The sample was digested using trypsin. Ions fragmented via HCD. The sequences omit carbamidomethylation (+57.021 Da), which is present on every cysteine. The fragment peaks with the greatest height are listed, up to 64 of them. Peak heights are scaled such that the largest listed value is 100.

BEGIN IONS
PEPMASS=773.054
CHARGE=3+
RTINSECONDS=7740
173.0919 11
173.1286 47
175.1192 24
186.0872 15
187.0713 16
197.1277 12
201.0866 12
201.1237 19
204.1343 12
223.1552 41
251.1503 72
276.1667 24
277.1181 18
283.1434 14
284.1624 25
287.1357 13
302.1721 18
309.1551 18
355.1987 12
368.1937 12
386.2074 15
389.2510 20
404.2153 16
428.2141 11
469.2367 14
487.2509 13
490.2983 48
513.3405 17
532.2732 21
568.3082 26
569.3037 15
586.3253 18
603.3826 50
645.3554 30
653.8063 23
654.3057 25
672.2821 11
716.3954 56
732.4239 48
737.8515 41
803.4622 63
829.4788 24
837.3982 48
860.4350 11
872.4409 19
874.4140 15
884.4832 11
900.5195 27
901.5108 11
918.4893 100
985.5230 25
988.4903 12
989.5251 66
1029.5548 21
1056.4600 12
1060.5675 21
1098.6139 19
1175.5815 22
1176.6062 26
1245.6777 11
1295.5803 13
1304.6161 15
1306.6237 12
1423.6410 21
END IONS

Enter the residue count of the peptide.
It contains 22 residues.

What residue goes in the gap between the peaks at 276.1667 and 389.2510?
The two peaks differ by 113.0843; this matches leucine or isoleucine (L/I), residue mass 113.0841.

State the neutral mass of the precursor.
The m/z less the proton mass (1.00728), all multiplied by 3, is 2316.140 Da.

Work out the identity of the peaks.
173.0919 internal TA | 173.1286 a2 | 175.1192 y1 | 186.0872 internal AN | 187.0713 internal DA | 201.0866 internal AE | 201.1237 b2 | 276.1667 y2 | 284.1624 b3-H2O | 287.1357 internal TAN | 302.1721 b3 | 355.1987 b4-H2O | 389.2510 y3 | 428.2141 internal INAE | 469.2367 b5-H2O | 487.2509 b5 | 490.2983 y4 | 568.3082 b6-H2O | 586.3253 b6 | 603.3826 y5 | 732.4239 y6 | 803.4622 y7 | 884.4832 b9 | 918.4893 y8 | 989.5251 y9 | 1060.5675 y10 | 1175.5815 y11

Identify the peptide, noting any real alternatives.
1. SITANVINAEEDAADAELTLTR (prob. 0.99)

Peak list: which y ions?
y1, y2, y3, y4, y5, y6, y7, y8, y9, y10 and y11.

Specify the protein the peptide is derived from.
Uncharacterized protein (Bd1797, Q6MM47, Bdellovibrio bacteriovorus), residues 438 to 459.

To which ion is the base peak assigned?
At m/z 918.4893 the ion is y8, which denotes the last 8 residues (DAELTLTR), charge 1+.

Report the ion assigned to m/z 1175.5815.
The ion y11 gives the peak at m/z 1175.5815; it corresponds to the last 11 residues (DAADAELTLTR), charge 1+.